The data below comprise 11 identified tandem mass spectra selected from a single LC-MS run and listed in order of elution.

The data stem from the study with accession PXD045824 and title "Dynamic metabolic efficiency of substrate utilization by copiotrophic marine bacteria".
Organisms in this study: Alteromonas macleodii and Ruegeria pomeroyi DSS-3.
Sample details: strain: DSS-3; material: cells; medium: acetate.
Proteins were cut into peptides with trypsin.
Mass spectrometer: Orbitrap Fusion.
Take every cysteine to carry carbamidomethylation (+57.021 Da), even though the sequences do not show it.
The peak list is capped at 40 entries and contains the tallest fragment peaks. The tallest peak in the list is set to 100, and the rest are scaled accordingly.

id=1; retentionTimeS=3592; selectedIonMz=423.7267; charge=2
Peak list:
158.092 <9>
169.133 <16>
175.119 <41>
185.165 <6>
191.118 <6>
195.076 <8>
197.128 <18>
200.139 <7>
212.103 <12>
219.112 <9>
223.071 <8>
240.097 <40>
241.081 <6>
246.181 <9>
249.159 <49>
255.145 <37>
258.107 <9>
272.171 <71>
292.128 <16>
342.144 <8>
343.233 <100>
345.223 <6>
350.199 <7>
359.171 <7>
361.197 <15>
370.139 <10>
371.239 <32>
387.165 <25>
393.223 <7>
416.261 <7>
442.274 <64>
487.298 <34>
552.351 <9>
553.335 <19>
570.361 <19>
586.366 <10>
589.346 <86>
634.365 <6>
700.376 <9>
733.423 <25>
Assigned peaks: 158.092 [y1-NH3]; 169.133 [internal VP-CO]; 175.119 [y1]; 191.118 [internal FA-CO]; 197.128 [internal VP]; 219.112 [internal FA]; 240.097 [b2-H2O]; 241.081 [b2-NH3]; 255.145 [y2-NH3]; 258.107 [b2]; 272.171 [y2]; 371.239 [y3]; 387.165 [b3-H2O]; 442.274 [y4]; 589.346 [y5]; 700.376 [y6-NH3]
Likeliest peptide: EQFAVPR
Match confidence: 0.99

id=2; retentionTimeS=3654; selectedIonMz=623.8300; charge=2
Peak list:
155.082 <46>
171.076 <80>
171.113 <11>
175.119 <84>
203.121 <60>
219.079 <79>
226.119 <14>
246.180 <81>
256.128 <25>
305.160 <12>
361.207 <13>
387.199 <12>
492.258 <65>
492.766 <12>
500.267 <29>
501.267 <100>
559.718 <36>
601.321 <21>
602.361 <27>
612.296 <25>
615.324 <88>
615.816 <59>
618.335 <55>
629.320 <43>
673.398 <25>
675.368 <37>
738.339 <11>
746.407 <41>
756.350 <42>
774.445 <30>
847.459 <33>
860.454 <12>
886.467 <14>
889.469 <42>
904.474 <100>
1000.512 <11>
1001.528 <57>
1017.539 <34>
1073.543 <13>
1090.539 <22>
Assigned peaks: 175.119 [y1]; 305.160 [y2-NH3]; 387.199 [b3]; 601.321 [y5-NH3]; 612.296 [b5-NH3]; 615.324 [prec-NH3^2+]; 618.335 [y5]; 629.320 [b5]; 860.454 [y7]; 1073.543 [y9-NH3]; 1090.539 [y9]
Likeliest peptide: RTELEPQAFR
Match confidence: 0.90

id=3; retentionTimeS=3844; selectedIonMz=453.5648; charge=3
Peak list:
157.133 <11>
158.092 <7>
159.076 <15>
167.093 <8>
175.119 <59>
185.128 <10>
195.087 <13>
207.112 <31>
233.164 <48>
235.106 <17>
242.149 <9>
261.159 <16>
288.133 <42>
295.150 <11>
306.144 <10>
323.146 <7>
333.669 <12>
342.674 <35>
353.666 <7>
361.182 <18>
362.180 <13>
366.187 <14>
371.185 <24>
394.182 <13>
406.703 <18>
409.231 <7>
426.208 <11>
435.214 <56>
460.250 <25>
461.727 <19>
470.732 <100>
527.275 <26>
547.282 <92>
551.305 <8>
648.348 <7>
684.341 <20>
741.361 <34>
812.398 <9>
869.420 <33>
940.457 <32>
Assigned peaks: 157.133 [internal LA-CO]; 158.092 [y1-NH3]; 159.076 [b2]; 167.093 [internal GH-CO]; 175.119 [y1]; 185.128 [internal LA]; 195.087 [internal GH]; 207.112 [internal SF-CO]; 233.164 [internal FL-CO]; 235.106 [internal SF]; 242.149 [internal LAG]; 261.159 [internal FL]; 288.133 [b3-H2O]; 306.144 [b3]; 323.146 [internal GAGH]; 333.669 [y6-H2O^2+]; 342.674 [y6^2+]; 361.182 [y3]; 362.180 [y7-H2O^2+]; 371.185 [y7^2+]; 406.703 [b9^2+]; 426.208 [y9-H2O^2+]; 435.214 [y9^2+]; 460.250 [y4]; 461.727 [y10-H2O^2+]; 470.732 [y10^2+]; 527.275 [y11^2+]; 547.282 [b6]; 684.341 [y6]; 741.361 [y7]; 812.398 [b9]; 869.420 [y9]; 940.457 [y10]
Likeliest peptide: ASFLAGAGHSVADR
Match confidence: 0.99

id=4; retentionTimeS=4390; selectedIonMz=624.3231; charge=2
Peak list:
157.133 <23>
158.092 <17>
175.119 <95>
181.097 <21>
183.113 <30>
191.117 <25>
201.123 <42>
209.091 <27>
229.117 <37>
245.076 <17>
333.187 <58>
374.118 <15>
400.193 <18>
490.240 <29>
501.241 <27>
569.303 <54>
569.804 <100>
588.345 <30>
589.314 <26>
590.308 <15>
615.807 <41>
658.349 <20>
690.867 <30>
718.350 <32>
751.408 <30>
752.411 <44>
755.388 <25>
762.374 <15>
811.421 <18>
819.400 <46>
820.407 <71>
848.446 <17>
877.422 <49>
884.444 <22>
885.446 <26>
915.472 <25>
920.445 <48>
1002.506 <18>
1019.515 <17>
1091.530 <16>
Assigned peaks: 158.092 [y1-NH3]; 175.119 [y1]; 333.187 [b6-H2O^2+]; 400.193 [b3]; 615.807 [prec-NH3^2+]; 718.350 [y6-NH3]; 848.446 [y7]; 1091.530 [y9]
Likeliest peptide: RQDIVAQMMR
Match confidence: 0.90

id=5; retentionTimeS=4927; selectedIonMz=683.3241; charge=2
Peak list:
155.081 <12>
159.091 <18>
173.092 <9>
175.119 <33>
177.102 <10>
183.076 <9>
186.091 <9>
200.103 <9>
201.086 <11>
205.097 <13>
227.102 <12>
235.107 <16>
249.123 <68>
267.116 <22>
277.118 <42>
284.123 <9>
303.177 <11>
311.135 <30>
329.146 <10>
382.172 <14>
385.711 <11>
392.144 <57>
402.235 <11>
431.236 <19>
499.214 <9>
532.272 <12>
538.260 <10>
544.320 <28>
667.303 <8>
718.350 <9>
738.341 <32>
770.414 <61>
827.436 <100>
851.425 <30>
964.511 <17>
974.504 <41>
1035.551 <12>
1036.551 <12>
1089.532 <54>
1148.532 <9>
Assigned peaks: 155.081 [internal GP]; 175.119 [y1]; 177.102 [internal FG-CO]; 205.097 [internal FG]; 227.102 [internal PE]; 249.123 [a2]; 277.118 [b2]; 284.123 [internal GPE]; 303.177 [y2]; 385.711 [y6^2+]; 392.144 [b3]; 431.236 [y3]; 544.320 [y4]; 770.414 [y6]; 827.436 [y7]; 974.504 [y8]; 1089.532 [y9]
Likeliest peptide: FEDFGPELQQR
Match confidence: 0.99
Another precursor seems to contribute: EAQALIAEYAER (2+, m/z 682.35): 201.086 [b2]; 329.146 [b3]; 538.260 [y4]; 667.303 [y5]; 738.341 [y6]; 851.425 [y7]; 964.511 [y8]; 1035.551 [y9]

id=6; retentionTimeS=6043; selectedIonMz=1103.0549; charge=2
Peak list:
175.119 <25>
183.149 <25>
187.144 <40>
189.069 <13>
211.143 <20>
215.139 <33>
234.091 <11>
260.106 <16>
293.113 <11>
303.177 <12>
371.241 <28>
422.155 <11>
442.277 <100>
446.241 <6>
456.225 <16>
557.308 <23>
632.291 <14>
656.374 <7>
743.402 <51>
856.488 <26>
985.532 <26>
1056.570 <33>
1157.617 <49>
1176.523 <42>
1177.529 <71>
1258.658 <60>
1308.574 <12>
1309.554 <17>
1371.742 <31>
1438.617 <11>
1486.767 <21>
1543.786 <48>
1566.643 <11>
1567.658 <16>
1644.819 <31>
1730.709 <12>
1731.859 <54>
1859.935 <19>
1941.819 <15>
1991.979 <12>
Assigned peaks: 175.119 [y1]; 187.144 [a2]; 189.069 [internal MG]; 215.139 [b2]; 260.106 [internal MGA]; 371.241 [y3]; 442.277 [y4]; 456.225 [b5-H2O]; 557.308 [y5]; 656.374 [y6]; 743.402 [y7]; 856.488 [y8]; 985.532 [y9]; 1056.570 [y10]; 1157.617 [y11]; 1258.658 [y12]; 1371.742 [y13]; 1486.767 [y14]; 1543.786 [y15]; 1731.859 [y17]; 1859.935 [y19]
Likeliest peptide: TIMGASTGDLTTAEISVDAPVR
Match confidence: 0.99

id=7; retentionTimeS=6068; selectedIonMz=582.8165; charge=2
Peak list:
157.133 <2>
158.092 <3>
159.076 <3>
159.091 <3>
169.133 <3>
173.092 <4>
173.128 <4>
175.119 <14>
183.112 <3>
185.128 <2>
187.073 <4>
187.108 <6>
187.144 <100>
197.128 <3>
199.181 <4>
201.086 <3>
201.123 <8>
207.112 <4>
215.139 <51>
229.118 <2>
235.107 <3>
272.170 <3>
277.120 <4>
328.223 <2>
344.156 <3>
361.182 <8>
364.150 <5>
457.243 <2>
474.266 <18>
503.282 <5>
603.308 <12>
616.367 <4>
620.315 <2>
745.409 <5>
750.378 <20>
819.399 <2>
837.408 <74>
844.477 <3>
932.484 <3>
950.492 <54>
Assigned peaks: 158.092 [y1-NH3]; 159.076 [internal GE-CO]; 173.128 [internal IS-CO]; 175.119 [y1]; 183.112 [internal IS-H2O]; 187.073 [internal GE]; 187.144 [a2]; 197.128 [b2-H2O]; 201.123 [internal IS]; 207.112 [internal SF-CO]; 215.139 [b2]; 235.107 [internal SF]; 277.120 [internal FE]; 328.223 [b3]; 344.156 [y3-NH3]; 361.182 [y3]; 364.150 [internal SFE]; 457.243 [y4-NH3]; 474.266 [y4]; 603.308 [y5]; 750.378 [y6]; 819.399 [y7-H2O]; 837.408 [y7]; 932.484 [y8-H2O]; 950.492 [y8]
Likeliest peptide: TLISFEIGER
Match confidence: 0.99

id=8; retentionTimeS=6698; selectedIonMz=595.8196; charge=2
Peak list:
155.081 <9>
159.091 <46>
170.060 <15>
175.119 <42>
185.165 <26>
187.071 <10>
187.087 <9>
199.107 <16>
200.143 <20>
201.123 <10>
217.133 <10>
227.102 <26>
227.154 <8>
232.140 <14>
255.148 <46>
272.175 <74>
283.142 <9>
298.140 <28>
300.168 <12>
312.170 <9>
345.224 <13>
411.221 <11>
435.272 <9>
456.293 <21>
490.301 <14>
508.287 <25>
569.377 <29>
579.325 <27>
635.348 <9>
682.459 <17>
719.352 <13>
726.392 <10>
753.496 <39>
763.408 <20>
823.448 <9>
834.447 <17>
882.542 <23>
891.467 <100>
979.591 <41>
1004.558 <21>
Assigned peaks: 159.091 [W immonium]; 175.119 [y1]; 272.175 [a2]; 300.168 [b2]; 435.272 [y3]; 635.348 [y5]; 763.408 [y7]; 834.447 [y8]; 891.467 [y9]; 1004.558 [y10]
Likeliest peptide: WLGAGAAELFR
Match confidence: 0.99

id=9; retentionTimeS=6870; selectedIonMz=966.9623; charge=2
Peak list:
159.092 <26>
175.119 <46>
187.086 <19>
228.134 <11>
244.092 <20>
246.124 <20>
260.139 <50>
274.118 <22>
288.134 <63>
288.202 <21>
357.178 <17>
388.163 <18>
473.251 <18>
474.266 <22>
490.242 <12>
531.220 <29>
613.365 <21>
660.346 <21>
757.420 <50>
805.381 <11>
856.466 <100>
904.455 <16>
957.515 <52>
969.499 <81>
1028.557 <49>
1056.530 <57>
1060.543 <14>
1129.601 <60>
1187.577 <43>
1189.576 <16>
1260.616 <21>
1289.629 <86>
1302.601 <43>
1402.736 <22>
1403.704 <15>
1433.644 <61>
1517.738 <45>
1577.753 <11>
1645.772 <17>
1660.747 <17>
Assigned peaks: 159.092 [W immonium]; 175.119 [y1]; 244.092 [internal QD]; 260.139 [a2]; 288.134 [b2]; 288.202 [y2]; 357.178 [internal QDL]; 474.266 [y4]; 531.220 [b4]; 660.346 [y5]; 856.466 [y7]; 957.515 [y8]; 1028.557 [y9]; 1129.601 [y10]; 1289.629 [y11]; 1517.738 [y13]
Likeliest peptide: TWQDLCTATPVWGEIR
Match confidence: 0.99
Another precursor seems to contribute: SWGGIMDMSPDGSPIIDR (2+, m/z 967.44): 274.118 [b2]; 388.163 [b4]; 613.365 [y5]; 757.420 [y7]; 969.499 [y9]; 1056.530 [y10]; 1187.577 [y11]; 1302.601 [y12]; 1433.644 [y13]

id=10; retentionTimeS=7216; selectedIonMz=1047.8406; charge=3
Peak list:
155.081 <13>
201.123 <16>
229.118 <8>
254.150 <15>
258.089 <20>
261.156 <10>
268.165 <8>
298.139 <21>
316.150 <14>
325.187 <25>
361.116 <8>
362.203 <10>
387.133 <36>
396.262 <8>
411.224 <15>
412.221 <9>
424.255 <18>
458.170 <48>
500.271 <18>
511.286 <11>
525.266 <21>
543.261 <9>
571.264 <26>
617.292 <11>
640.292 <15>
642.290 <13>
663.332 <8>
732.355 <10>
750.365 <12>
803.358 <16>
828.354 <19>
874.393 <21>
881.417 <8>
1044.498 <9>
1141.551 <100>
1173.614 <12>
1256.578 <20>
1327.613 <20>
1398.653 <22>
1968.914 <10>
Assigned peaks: 155.081 [internal PG]; 201.123 [a2]; 229.118 [b2]; 254.150 [internal PGV]; 258.089 [internal PC]; 261.156 [y2]; 268.165 [internal AVP]; 298.139 [b3-H2O]; 316.150 [b3]; 325.187 [internal PGVA]; 361.116 [internal CEA]; 362.203 [y3]; 387.133 [internal PCE]; 411.224 [b4-H2O]; 424.255 [internal PGVAV]; 458.170 [internal PCEA]; 500.271 [b5]; 525.266 [y4]; 617.292 [internal PGLAYD]; 640.292 [y5]; 642.290 [internal PCEAIA]; 663.332 [b6]; 732.355 [b7-H2O]; 750.365 [b7]; 803.358 [y6]; 874.393 [y7]; 1044.498 [y9]; 1141.551 [y10]; 1173.614 [b12]; 1256.578 [y11]; 1327.613 [y12]; 1398.653 [y13]; 1968.914 [y18]
Likeliest peptide: DLSLAYSPGVAVPCEAIAADPGLAYDYTNK
Match confidence: 0.99

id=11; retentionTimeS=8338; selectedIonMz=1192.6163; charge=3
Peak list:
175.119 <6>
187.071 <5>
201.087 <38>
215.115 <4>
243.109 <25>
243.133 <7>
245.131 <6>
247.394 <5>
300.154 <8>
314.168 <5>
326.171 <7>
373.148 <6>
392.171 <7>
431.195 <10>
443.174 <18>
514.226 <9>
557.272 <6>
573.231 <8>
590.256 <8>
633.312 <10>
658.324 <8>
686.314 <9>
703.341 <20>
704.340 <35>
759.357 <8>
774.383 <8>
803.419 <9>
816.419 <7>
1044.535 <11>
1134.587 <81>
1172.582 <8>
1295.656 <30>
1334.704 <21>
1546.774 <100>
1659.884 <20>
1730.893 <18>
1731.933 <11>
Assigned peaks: 175.119 [y1]; 187.071 [internal AD]; 201.087 [internal AE]; 215.115 [a3]; 243.109 [b3]; 243.133 [internal EL]; 314.168 [internal AEL]; 326.171 [internal LPD]; 373.148 [b4-NH3]; 392.171 [y3]; 431.195 [internal PFAD]; 573.231 [b6-NH3]; 590.256 [b6]; 633.312 [y6]; 686.314 [b7-NH3]; 703.341 [b7]; 704.340 [y7]; 803.419 [y8]; 816.419 [b8]; 1134.587 [y11]; 1295.656 [y25^2+]; 1334.704 [y13]; 1546.774 [y15]; 1730.893 [y17]
Likeliest peptide: NGAFAELIAVPFADTNLTALPDSLPPHVAAGLGCR
Match confidence: 0.90